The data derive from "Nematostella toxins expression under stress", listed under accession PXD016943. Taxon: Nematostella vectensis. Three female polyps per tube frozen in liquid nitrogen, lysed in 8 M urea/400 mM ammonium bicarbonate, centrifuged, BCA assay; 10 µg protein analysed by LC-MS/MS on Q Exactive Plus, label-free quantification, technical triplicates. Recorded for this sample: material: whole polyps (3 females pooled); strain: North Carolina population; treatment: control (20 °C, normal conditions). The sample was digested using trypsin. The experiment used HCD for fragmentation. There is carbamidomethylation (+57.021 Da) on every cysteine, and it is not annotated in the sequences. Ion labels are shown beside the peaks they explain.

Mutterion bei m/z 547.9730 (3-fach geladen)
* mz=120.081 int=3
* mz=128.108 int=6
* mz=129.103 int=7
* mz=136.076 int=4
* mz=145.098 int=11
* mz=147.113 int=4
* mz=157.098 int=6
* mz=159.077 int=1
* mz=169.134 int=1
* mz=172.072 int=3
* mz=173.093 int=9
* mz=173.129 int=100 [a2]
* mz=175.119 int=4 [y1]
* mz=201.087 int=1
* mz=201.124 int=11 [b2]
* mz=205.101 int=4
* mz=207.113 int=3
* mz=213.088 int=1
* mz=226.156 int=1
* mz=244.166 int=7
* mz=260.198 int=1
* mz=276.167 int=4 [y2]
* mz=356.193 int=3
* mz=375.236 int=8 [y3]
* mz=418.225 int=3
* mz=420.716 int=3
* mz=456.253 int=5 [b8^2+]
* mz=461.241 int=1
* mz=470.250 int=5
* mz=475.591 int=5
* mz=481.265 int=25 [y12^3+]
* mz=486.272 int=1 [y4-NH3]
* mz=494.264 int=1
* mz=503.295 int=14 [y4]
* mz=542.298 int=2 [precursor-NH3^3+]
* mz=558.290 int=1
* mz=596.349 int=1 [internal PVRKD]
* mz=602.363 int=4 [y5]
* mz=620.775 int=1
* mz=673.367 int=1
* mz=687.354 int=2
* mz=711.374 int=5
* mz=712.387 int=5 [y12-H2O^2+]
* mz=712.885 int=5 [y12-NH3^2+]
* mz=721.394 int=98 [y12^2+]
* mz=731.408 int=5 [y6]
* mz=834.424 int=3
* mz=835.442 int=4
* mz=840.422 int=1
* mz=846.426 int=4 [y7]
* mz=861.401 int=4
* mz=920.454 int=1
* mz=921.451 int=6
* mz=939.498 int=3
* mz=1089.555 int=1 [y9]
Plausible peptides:
1) SIPVRKDDEVQVTR (prob. 0.99)
Mods: none
Monoisotopic mass: 1640.8846 Da
Intensity explained: 71%
Bonds covered: 9 of 13
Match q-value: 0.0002
From protein: KOW domain-containing protein (NEMVEDRAFT_v1g236320, A7RGT2)
Residues: 46-59
Protein's organism: Nematostella vectensis
Order taken from the database: S1-I2, P3-R5, K6-D7